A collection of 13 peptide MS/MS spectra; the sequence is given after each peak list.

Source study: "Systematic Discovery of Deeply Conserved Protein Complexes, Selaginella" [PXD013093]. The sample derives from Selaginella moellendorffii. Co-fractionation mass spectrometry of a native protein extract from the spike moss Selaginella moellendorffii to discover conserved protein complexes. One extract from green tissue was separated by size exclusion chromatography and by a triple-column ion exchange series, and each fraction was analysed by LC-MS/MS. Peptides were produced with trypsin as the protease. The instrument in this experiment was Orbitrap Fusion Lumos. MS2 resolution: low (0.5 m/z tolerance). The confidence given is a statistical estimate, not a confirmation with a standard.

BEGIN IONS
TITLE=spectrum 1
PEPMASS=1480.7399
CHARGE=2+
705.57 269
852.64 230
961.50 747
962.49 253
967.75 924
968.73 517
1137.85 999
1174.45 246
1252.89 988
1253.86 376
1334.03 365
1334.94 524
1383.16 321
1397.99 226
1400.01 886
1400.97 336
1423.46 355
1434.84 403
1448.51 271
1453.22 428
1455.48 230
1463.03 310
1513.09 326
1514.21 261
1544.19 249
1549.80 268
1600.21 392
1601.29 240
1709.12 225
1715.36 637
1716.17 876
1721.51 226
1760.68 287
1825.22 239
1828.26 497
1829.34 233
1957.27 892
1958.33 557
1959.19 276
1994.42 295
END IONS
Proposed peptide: TLSSTAQTTIEIDSLFDGIDFNTTITR
Estimated confidence: very likely
Elemental formula: C128H206N32O48
Precursor mass error: -0.3 ppm
Intensity explained: 56%
Explained peaks: y10 = 1137.85, y11 = 1252.89, y8 = 967.75, y17 = 1957.27, y12 = 1400.01, y17 iso1 = 1958.33, y8 iso1 = 968.73, y16 = 1828.26, y14 = 1600.21, y11 iso1 = 1253.86, y12 iso1 = 1400.97, y13 = 1513.09, b19 = 1994.42, y6 = 705.57, y13 iso1 = 1514.21, b15-H2O = 1544.19, y14 iso1 = 1601.29, y16 iso1 = 1829.34, y7 = 852.64, b16 = 1709.12

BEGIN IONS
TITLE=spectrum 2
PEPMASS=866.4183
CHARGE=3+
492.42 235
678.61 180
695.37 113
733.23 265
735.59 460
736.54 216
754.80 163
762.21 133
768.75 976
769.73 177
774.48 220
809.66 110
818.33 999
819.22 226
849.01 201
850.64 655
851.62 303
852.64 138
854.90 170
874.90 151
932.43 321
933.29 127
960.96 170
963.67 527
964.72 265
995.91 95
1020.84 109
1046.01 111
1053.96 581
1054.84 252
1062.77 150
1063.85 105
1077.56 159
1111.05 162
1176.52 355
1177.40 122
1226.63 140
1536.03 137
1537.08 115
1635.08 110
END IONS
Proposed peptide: VFMETWQYLHEAVLDGGEPFTK
Estimated confidence: very likely
Elemental formula: C121H173N27O35S
Precursor mass error: +0.9 ppm
Intensity explained: 72%
Explained peaks: b13^2+ = 818.33, b12^2+ = 768.75, y8 = 850.64, b18^2+ = 1053.96, y9 = 963.67, y7 = 735.59, y20^2+ = 1176.52, b15^2+ = 932.43, y8 iso1 = 851.62, b11^2+ = 733.23, y9 iso1 = 964.72, y4 = 492.42, y7 iso1 = 736.54, y6 = 678.61, b14^2+ = 874.90, y10 = 1062.77, b12 = 1536.03, b12 iso1 = 1537.08, y18^2+ = 1046.01, b13 = 1635.08, y10 iso1 = 1063.85, y17^2+ = 995.91

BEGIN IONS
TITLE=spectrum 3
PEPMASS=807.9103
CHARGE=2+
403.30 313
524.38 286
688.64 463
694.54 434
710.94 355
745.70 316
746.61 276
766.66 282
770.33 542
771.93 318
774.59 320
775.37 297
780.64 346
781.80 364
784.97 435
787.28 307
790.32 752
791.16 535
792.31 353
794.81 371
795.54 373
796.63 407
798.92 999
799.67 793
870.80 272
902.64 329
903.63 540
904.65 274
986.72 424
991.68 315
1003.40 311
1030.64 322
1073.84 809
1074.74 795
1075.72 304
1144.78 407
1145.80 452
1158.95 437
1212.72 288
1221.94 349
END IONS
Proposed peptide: AAASGLAGLEELEGGGGR
Estimated confidence: very likely
Elemental formula: C66H111N21O26
Precursor mass error: +3.2 ppm
Intensity explained: 25%
Explained peaks: prec-H2O^2+ = 798.92, y11 = 1073.84, y9 = 903.63, y12 = 1144.78, y8 = 774.59, y5 = 403.30, b13 = 1212.72, b7-H2O = 524.38, y9 iso1 = 904.65

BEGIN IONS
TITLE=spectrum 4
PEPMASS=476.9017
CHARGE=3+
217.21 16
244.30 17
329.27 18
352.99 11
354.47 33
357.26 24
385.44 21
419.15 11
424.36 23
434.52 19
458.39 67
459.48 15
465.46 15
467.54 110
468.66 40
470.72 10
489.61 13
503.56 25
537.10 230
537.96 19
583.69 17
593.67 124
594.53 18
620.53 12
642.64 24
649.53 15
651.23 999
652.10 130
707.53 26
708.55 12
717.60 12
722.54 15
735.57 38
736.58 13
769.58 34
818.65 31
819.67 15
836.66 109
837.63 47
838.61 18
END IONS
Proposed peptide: GADILHDPWYNK
Estimated confidence: near certain
Elemental formula: C66H93N17O19
Precursor mass error: -0.1 ppm
Intensity explained: 61%
Explained peaks: y10^2+ = 651.23, y8^2+ = 537.10, y9^2+ = 593.67, y5^2+ = 354.47, y5 = 707.53, b9^2+ = 503.56, b4 = 357.26, y3 = 424.36, y5 iso1 = 708.55

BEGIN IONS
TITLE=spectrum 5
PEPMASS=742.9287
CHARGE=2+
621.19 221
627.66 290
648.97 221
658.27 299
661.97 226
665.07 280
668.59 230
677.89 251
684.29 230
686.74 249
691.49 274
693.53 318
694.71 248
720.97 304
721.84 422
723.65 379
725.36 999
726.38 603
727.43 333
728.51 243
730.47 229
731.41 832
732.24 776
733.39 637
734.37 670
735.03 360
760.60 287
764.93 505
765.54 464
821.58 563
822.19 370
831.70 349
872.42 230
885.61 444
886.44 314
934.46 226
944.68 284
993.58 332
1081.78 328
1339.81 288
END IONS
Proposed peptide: VALGEALTNLVWAK
Estimated confidence: very likely
Elemental formula: C69H113N17O19
Precursor mass error: +2.0 ppm
Intensity explained: 13%
Explained peaks: y7 = 831.70, b11 = 1081.78, y13^2+ = 693.53, y12^2+ = 658.27, y8 = 944.68, y6 = 730.47, y12-H2O^2+ = 648.97

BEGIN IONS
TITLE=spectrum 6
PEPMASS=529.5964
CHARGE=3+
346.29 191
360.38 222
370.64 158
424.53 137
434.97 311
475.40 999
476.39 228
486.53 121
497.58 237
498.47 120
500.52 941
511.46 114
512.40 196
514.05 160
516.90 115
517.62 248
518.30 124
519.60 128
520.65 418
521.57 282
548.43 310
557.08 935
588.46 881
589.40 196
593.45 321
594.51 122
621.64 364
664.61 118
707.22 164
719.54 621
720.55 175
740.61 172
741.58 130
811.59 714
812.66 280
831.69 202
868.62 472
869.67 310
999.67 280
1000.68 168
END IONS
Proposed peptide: HLNLDFQMLENGR
Estimated confidence: near certain
Elemental formula: C68H107N21O21S
Precursor mass error: +0.2 ppm
Intensity explained: 66%
Explained peaks: y4 = 475.40, b8^2+ = 500.52, b9^2+ = 557.08, y5 = 588.46, y6 = 719.54, b7 = 868.62, b10^2+ = 621.64, b5 = 593.45, b7^2+ = 434.97, b7 iso1 = 869.67, b8 = 999.67, y4 iso1 = 476.39, y6^2+ = 360.38, y5 iso1 = 589.40, y3 = 346.29, y6 iso1 = 720.55, b6 = 740.61, b8 iso1 = 1000.68, b12^2+ = 707.22, y7^2+ = 424.53, b5 iso1 = 594.51

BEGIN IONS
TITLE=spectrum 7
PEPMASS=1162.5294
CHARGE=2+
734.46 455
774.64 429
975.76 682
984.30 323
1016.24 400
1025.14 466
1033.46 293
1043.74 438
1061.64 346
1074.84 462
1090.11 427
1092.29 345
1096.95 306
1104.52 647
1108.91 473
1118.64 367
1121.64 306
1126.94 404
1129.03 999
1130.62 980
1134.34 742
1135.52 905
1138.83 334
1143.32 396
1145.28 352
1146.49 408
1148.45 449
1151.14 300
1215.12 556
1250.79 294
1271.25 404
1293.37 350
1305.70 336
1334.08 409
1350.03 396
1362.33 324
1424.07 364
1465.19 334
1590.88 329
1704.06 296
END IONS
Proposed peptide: ATEM[+15.9949]TAEEEEIVLQM[+15.9949]PDVEK
Estimated confidence: very likely
Elemental formula: C96H158N22O40S2
Precursor mass error: -0.2 ppm
Intensity explained: 14%
Explained peaks: y8 = 975.76, y9 = 1074.84, y6 = 734.46, b14 = 1590.88, y14 = 1704.06, b11 = 1250.79

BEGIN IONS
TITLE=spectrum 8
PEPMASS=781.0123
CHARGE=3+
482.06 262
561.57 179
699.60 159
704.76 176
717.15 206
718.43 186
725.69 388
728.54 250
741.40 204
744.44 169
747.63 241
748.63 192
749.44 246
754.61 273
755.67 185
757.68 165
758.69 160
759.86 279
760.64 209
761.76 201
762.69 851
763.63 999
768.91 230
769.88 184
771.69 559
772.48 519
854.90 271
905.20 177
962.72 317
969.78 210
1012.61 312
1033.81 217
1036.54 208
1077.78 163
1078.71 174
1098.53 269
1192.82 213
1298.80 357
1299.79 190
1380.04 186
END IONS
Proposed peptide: SAPTHGDEQILDDPM[+15.9949]GQEQEK
Estimated confidence: very likely
Elemental formula: C95H149N27O40S
Precursor mass error: -1.1 ppm
Intensity explained: 18%
Explained peaks: y8 = 962.72, y8^2+ = 482.06, b19^2+ = 1033.81, y10 = 1192.82, b18^2+ = 969.78, b10 = 1036.54, y6 = 718.43, b17^2+ = 905.20, y9 = 1077.78

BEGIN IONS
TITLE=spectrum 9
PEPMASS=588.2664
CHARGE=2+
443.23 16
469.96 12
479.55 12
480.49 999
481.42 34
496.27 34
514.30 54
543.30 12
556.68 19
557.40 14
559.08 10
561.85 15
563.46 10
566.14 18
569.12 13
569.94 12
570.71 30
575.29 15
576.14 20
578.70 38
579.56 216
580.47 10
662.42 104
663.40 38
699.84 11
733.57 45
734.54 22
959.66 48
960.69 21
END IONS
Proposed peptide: DTPEAPAM[+15.9949]AEK
Estimated confidence: very likely
Elemental formula: C48H78N12O20S
Precursor mass error: +0.5 ppm
Intensity explained: 83%
Explained peaks: y9^2+ = 480.49, prec-H2O^2+ = 579.56, y6 = 662.42, b5 = 514.30, y9 = 959.66, y7 = 733.57, y6 iso1 = 663.40, b5-H2O = 496.27, y7 iso1 = 734.54, y9 iso1 = 960.69

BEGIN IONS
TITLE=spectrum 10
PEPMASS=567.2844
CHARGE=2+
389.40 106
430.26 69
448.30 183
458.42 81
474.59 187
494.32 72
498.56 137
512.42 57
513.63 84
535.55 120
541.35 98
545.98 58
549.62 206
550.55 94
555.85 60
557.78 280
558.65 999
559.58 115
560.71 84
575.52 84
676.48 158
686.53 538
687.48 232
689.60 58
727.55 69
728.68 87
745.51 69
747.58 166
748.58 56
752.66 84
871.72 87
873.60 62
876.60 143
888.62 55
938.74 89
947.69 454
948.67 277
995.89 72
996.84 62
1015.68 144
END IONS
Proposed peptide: SVAEATWGANK
Estimated confidence: near certain
Elemental formula: C49H76N14O17
Precursor mass error: +2.6 ppm
Intensity explained: 49%
Explained peaks: prec-H2O^2+ = 558.65, y9 = 947.69, y9 iso1 = 948.67, y9^2+ = 474.59, y7 = 747.58, y6 = 676.48, y8 = 876.60, y4 = 389.40, b6-H2O = 541.35, y5 = 575.52, b5 = 458.42, b7 = 745.51, b7-H2O = 727.55, b9 = 873.60, y7 iso1 = 748.58

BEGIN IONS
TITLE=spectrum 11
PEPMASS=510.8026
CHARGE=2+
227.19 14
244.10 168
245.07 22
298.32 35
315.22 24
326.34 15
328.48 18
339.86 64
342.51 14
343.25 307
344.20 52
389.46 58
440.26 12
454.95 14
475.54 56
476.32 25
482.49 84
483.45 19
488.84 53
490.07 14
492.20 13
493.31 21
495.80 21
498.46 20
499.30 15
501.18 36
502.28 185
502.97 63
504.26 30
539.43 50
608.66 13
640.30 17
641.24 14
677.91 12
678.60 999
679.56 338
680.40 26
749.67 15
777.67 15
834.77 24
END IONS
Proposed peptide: WGVPVPLPR
Estimated confidence: near certain
Elemental formula: C50H77N13O10
Precursor mass error: -1.0 ppm
Intensity explained: 71%
Explained peaks: y6 = 678.60, y6 iso1 = 679.56, b3 = 343.25, b2 = 244.10, y4 = 482.49, y6^2+ = 339.86, y7^2+ = 389.46, b5 = 539.43, a3 = 315.22, y8 = 834.77, y4 iso1 = 483.45

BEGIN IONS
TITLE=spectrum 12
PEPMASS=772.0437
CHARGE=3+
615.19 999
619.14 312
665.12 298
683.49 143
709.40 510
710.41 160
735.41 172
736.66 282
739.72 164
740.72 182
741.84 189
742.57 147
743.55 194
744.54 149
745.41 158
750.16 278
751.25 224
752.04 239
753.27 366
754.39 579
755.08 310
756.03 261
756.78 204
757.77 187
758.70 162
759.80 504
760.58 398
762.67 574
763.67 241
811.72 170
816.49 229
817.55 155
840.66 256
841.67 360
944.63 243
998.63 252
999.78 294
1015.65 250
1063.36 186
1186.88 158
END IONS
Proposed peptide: RNPTNVELFDIAQSNSEHSR
Estimated confidence: very likely
Elemental formula: C96H152N32O35
Precursor mass error: -0.2 ppm
Intensity explained: 28%
Explained peaks: y5 = 615.19, b15-H2O^2+ = 841.67, b13^2+ = 750.16, y9-NH3 = 998.63, y9 = 1015.65, y8 = 944.63, y7 = 816.49, b7 = 811.72, b10 = 1186.88, y7 iso1 = 817.55

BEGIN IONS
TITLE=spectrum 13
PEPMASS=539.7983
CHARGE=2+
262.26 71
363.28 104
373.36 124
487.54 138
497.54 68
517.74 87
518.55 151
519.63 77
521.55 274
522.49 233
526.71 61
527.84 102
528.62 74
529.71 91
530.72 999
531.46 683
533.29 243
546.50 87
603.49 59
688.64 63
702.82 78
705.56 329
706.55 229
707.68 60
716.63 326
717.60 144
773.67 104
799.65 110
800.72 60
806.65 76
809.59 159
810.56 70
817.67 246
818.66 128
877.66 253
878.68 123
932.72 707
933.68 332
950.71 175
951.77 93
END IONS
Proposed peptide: IRFEGLTDK
Estimated confidence: near certain
Elemental formula: C48H79N13O15
Precursor mass error: +0.2 ppm
Intensity explained: 51%
Explained peaks: prec-H2O^2+ = 530.72, b8 = 932.72, b8 iso1 = 933.68, b6 = 716.63, b7 = 817.67, y5 = 533.29, y7 = 809.59, b6 iso1 = 717.60, b7 iso1 = 818.66, b7-H2O = 799.65, y3 = 363.28, b4 = 546.50, y2 = 262.26, y7 iso1 = 810.56, a6 = 688.64, b5 = 603.49